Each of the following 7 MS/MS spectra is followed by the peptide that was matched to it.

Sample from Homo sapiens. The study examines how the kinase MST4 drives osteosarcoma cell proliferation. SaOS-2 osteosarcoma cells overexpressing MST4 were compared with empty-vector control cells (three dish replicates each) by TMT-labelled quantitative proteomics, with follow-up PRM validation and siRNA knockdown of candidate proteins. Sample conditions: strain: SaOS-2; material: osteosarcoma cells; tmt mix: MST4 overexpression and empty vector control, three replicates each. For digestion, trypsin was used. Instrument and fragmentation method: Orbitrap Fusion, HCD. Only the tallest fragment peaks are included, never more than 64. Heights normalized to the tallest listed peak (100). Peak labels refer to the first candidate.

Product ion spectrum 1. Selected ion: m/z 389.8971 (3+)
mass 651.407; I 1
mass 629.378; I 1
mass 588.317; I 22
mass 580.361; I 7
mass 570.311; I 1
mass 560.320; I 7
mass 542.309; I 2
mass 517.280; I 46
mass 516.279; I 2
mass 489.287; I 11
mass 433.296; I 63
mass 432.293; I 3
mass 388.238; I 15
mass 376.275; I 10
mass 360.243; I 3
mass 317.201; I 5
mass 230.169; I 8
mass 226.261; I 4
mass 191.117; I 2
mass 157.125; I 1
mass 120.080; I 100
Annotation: y1 at 376.275; y2 at 433.296; y3 at 580.361; y4 at 651.407; b1 at 317.201; b2 at 388.238; b3 at 517.280; b4 at 588.317; b4-18 at 570.311; a2 at 360.243; a3 at 489.287; a4 at 560.320; imm(F) at 120.080; tag ion at 230.169
Proposed peptides:
1. (tmt)-SAEAFGK(tmt), probability 0.99
Modified residues: a TMT 6/10/11-plex tag on the N-terminus and a TMT 6/10/11-plex tag on K7
Molecular formula: C47[13C]8H88N10[15N]2O15
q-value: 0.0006
Residues the ladder does not order: none

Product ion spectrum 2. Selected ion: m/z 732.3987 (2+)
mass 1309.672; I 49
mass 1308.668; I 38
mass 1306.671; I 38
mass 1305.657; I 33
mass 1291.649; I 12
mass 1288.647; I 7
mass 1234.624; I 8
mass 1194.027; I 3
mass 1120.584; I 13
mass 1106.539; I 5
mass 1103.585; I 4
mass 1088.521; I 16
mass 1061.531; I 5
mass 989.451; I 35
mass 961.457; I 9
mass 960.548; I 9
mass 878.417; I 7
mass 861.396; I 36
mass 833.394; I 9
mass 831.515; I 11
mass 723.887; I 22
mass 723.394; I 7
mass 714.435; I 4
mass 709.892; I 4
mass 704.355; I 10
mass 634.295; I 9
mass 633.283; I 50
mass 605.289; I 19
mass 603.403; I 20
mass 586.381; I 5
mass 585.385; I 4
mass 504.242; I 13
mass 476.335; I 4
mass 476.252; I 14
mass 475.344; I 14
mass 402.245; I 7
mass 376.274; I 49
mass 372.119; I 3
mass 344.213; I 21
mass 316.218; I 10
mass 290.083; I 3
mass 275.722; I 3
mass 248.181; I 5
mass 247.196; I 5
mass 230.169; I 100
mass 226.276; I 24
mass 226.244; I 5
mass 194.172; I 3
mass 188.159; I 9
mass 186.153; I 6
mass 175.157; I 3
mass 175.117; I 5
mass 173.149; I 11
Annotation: y1 at 376.274; y2 at 475.344; y3 at 603.403; y5 at 831.515; y6 at 960.548; y7 at 1120.584; b1 at 344.213; b2 at 504.242; b3 at 633.283; b5 at 861.396; b6 at 989.451; b7 at 1088.521; y3-17 at 586.381; y4-18 at 714.435; a1 at 316.218; a2 at 476.252; a3 at 605.289; a5 at 833.394; a6 at 961.457; prec-18^2 at 723.394; prec-17^2 at 723.887; tag ion at 230.169
Proposed peptides:
1. (tmt)-NC(cam)EVEQVK(tmt), probability 0.99
Modified residues: a TMT 6/10/11-plex tag on the N-terminus, carbamidomethylation on C2 and a TMT 6/10/11-plex tag on K8
Molecular formula: C56[13C]8H108N14[15N]2O20S
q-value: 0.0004
Residues the ladder does not order: V4-E5

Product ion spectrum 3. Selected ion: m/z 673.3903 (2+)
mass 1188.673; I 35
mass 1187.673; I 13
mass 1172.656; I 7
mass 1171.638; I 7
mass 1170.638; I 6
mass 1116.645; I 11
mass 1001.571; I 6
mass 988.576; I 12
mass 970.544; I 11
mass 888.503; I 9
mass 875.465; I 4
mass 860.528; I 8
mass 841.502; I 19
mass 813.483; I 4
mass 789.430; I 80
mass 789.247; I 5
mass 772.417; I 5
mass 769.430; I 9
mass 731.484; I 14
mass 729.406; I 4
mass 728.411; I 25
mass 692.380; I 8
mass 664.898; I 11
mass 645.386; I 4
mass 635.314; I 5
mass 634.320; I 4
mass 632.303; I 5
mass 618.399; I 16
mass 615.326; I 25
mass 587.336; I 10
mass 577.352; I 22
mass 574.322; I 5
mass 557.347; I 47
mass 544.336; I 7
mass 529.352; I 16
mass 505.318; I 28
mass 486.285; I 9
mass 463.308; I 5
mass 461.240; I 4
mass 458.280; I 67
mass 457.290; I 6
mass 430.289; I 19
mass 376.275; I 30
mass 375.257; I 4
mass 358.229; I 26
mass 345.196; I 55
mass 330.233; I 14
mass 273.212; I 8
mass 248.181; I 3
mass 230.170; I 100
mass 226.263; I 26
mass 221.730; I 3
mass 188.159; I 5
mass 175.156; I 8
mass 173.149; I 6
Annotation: y1 at 376.275; y2 at 463.308; y3 at 577.352; y4 at 692.380; y5 at 789.430; y6 at 888.503; y7 at 1001.571; b1 at 345.196; b2 at 458.280; b3 at 557.347; b5 at 769.430; a2 at 430.289; a3 at 529.352; tag ion at 230.170
Proposed peptides:
1. (tmt)-DLVPDNSK(tmt), probability 0.99
Modified residues: a TMT 6/10/11-plex tag on the N-terminus and a TMT 6/10/11-plex tag on K8
Molecular formula: C53[13C]8H102N12[15N]2O19
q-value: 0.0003
Residues the ladder does not order: none

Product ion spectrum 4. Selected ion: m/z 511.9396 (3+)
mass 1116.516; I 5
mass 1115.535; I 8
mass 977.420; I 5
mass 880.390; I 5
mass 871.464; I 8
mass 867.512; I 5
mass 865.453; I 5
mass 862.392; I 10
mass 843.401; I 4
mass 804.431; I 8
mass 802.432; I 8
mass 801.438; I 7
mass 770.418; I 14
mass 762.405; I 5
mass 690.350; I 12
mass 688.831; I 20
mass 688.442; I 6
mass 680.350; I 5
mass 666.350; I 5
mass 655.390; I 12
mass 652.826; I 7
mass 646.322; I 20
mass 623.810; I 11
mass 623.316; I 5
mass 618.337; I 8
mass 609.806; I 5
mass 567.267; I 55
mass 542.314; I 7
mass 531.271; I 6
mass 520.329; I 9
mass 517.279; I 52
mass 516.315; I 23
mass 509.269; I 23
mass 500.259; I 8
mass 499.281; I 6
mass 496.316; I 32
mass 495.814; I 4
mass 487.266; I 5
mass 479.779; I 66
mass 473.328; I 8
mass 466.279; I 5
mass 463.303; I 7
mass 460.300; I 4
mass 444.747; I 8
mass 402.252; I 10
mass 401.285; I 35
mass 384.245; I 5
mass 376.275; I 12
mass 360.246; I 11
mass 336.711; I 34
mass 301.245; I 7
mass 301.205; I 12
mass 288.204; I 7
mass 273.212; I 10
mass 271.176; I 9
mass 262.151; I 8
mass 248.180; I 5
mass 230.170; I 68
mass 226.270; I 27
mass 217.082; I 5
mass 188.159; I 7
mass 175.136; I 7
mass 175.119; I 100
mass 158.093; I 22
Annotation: y1 at 175.119; y2 at 288.204; y3 at 401.285; y4 at 516.315; y5^2 at 336.711; y7^2 at 444.747; y8^2 at 509.269; b1 at 301.205; b2 at 402.252; b3 at 517.279; b4 at 646.322; b6 at 862.392; b8^2 at 567.267; b9^2 at 623.810; b10^2 at 680.350; y1-17 at 158.093; y2-17 at 271.176; y5-17 at 655.390; y6-17 at 770.418; y7-17 at 871.464; y8-18^2 at 500.259; b2-18 at 384.245; b8-18 at 1115.535; b8-17 at 1116.516; a1 at 273.212; int. TD at 217.082; tag ion at 230.170
Proposed peptides:
1. (tmt)-ATDETDRDIIR, probability 0.99
Modified residues: a TMT 6/10/11-plex tag on the N-terminus
Molecular formula: C60[13C]4H109N18[15N]O24
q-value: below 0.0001
Residues the ladder does not order: T5-D6

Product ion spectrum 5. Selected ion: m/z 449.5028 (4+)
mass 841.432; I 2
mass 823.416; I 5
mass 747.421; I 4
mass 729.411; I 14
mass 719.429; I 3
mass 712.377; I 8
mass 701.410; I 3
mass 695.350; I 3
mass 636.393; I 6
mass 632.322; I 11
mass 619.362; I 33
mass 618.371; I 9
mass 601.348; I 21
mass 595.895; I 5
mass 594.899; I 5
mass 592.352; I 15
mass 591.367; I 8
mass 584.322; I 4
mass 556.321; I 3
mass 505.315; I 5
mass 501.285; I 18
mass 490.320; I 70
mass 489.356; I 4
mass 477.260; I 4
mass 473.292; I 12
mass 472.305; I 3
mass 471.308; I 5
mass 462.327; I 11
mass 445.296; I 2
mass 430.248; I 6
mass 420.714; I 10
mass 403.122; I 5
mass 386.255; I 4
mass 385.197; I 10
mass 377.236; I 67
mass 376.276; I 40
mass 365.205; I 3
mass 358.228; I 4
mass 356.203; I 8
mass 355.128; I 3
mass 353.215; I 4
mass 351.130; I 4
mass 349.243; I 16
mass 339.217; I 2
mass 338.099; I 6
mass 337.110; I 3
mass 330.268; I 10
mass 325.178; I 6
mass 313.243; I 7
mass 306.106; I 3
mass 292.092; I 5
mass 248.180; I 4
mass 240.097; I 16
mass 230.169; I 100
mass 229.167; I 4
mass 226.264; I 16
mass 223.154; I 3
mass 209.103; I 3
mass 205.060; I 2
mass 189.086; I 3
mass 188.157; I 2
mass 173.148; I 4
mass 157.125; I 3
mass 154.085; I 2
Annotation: y1 at 376.276; y2 at 505.315; y3 at 592.352; y4 at 729.411; y4^2 at 365.205; b2 at 430.248; b3 at 501.285; b4 at 632.322; b5^2 at 385.197; b6^2 at 420.714; b7^2 at 477.260; y4-17 at 712.377; y4-18^2 at 356.203; a3 at 473.292; tag ion at 230.169
Proposed peptides:
1. (tmt)-EAAMHALLHSEK(tmt), probability 0.99
Modified residues: a TMT 6/10/11-plex tag on the N-terminus and a TMT 6/10/11-plex tag on K12
Molecular formula: C73[13C]8H133N19[15N]2O22S
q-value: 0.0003
Residues the ladder does not order: E1-A2

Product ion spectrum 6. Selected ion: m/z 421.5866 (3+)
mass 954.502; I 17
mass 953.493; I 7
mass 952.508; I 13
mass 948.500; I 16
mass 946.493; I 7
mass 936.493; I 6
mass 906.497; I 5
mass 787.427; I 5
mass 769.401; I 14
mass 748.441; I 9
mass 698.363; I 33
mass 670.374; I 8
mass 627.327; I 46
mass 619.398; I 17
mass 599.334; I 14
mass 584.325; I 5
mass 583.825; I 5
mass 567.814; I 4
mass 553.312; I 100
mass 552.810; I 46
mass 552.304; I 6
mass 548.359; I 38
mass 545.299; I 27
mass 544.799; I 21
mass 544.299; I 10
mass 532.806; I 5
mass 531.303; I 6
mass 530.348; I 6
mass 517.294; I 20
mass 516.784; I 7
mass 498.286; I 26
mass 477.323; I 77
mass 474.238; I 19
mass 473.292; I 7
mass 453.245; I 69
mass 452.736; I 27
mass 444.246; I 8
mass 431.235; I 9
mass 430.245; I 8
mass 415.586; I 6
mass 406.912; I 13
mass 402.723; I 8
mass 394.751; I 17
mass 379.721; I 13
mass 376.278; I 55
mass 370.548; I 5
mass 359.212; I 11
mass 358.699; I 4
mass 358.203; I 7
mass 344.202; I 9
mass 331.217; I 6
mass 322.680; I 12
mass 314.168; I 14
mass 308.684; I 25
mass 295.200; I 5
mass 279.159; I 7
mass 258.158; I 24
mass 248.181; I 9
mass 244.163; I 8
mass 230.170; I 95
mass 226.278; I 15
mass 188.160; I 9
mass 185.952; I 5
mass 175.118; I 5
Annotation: y1 at 376.278; y2 at 477.323; y3 at 548.359; y4 at 619.398; y5 at 748.441; b1 at 359.212; b2^2 at 258.158; b3^2 at 322.680; b4^2 at 358.203; b6^2 at 444.246; y3-18 at 530.348; b2-17 at 498.286; b3-17 at 627.327; b3-17^2 at 314.168; b4-17 at 698.363; b5-17 at 769.401; a1 at 331.217; prec-18^3 at 415.586; tag ion at 230.170
Proposed peptides:
1. (tmt)-EREAATK(tmt), probability 0.99
Modified residues: a TMT 6/10/11-plex tag on the N-terminus and a TMT 6/10/11-plex tag on K7
Molecular formula: C48[13C]8H97N13[15N]2O17
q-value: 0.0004
Residues the ladder does not order: none

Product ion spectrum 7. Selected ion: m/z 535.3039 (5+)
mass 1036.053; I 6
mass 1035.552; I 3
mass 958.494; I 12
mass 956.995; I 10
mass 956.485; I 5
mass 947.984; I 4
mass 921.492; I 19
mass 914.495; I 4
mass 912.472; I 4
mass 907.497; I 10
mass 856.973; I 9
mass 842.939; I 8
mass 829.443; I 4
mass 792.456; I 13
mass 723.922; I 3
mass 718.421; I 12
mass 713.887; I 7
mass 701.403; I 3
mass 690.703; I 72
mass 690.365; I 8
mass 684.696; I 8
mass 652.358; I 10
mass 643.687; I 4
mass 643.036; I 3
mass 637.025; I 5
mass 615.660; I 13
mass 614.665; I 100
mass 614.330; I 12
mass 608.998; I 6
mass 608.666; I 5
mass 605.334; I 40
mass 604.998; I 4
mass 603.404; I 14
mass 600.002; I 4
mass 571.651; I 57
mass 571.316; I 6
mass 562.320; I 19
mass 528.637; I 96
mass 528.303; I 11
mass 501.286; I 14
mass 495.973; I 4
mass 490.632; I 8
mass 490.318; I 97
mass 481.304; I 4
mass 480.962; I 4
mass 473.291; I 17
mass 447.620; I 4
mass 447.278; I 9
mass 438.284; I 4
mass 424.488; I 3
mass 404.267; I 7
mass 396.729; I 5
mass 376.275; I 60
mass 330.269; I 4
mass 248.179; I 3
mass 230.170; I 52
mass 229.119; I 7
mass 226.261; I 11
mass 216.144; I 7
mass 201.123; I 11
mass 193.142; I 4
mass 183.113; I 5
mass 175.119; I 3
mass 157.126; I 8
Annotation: y1 at 376.275; y2 at 490.318; y3 at 603.404; y4 at 718.421; b4^3 at 404.267; b5^3 at 447.278; b7^2 at 792.456; b7^3 at 528.637; b8^2 at 856.973; b8^3 at 571.651; b9^2 at 921.492; b9^3 at 614.665; b10^3 at 652.358; b11^2 at 1035.552; b11^3 at 690.703; y2-17 at 473.291; y4-17 at 701.403; int. LD-28 at 201.123; int. LD at 229.119; tag ion at 230.170; b11^2+i at 1036.053
Proposed peptides:
1. (tmt)-HK(tmt)K(tmt)EEEDEELDLNK(tmt), probability 0.99
Modified residues: a TMT 6/10/11-plex tag on the N-terminus, a TMT 6/10/11-plex tag on K2, a TMT 6/10/11-plex tag on K3 and a TMT 6/10/11-plex tag on K14
Molecular formula: C105[13C]16H198N24[15N]4O38
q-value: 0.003
Residues the ladder does not order: H1-E4, E6-D7